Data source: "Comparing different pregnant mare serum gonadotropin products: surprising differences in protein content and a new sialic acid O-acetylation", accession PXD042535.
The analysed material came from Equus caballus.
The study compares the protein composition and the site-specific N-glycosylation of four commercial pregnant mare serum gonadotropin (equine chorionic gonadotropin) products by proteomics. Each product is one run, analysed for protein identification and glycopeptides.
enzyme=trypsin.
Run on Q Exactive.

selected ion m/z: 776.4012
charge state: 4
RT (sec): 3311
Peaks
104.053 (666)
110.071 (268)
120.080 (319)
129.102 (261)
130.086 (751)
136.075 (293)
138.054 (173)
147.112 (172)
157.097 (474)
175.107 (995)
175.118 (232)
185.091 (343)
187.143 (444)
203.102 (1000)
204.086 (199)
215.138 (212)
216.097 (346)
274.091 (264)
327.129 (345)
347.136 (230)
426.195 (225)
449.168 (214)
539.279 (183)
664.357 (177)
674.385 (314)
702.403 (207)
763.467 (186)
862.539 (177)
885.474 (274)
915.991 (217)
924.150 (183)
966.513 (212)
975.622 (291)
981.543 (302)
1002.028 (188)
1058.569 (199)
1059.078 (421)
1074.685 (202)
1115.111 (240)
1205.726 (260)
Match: TTMDPNDVILATHASVDNLLH(cam)LSGLLER (confidence 0.35); alternatively another sequence or form (confidence 0.65)
Measured neutral mass: 3101.576 Da
Marked peaks: 104.05: Imm-M, 110.07: Imm-H, 175.11: a2, 175.12: y1, 185.09: b2-H2O, 203.10: b2, 327.13: int. DPN, 426.20: int. PNDV, 449.17: b4, 539.28: int. PNDVI, 674.39: y6, 885.47: y24 3+, 915.99: y16 2+, 966.51: y17 2+, 981.54: y8, 1002.03: y18 2+, 1058.57: y19 2+, 1059.08: y19 2+ iso1, 1115.11: y20 2+